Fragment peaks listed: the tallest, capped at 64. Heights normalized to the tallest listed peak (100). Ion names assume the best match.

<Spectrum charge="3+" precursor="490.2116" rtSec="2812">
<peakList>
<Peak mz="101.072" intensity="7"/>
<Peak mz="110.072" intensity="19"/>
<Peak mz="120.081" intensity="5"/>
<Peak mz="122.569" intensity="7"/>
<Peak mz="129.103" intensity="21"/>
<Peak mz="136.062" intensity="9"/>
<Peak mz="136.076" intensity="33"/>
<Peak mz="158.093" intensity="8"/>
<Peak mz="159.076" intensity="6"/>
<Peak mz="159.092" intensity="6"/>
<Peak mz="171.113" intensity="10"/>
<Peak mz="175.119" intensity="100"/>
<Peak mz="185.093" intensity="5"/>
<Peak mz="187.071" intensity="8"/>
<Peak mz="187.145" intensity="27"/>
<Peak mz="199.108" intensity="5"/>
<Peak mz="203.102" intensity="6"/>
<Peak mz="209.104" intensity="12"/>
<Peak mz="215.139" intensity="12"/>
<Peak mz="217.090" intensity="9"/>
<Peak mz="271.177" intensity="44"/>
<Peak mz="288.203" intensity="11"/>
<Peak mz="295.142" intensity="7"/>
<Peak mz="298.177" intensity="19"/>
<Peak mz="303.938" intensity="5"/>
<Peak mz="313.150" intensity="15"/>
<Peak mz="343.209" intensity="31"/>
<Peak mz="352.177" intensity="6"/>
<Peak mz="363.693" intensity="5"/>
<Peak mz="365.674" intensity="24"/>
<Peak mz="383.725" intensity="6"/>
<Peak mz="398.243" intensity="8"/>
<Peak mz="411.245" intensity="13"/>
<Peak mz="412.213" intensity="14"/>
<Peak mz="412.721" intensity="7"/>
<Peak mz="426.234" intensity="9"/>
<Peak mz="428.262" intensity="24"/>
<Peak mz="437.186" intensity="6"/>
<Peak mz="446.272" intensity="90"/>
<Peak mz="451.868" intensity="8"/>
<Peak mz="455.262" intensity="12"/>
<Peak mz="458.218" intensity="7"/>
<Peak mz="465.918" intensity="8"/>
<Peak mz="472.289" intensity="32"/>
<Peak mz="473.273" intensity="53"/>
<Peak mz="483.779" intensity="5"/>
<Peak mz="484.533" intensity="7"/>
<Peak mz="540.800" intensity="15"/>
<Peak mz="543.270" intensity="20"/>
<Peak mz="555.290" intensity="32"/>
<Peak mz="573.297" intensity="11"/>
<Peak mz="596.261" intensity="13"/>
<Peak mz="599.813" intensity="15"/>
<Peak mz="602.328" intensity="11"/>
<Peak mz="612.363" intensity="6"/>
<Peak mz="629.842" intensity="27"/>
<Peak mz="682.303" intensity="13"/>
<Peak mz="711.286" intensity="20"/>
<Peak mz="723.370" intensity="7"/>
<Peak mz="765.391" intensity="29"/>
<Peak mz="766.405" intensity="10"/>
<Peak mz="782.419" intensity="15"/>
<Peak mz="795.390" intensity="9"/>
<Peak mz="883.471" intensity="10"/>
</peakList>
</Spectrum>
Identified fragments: 175.119 [y1 +R] | 596.261 [y4 +NC(+57.02)F] | 711.286 [y5 +D] | 451.868 [y9(3+)] | 437.186 [b6(2+)] | 158.093 [y1-NH3] | 484.533 [precursor-NH3(3+)] | 110.072 [imm H] | 120.081 [imm F] | 136.076 [imm Y] | 159.092 [imm W]
Candidate sequences:
- N(+0.98)RYWHDNC(+57.02)FR - 45%
- other - 55%

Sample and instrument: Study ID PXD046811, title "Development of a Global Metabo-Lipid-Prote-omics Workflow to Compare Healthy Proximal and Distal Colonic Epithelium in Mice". Organism: Mus musculus. Sample details: genotype: wild type; health: healthy. The digestion used trypsin. Tandem mass spectra were obtained on Q Exactive HF-X by means of HCD fragmentation.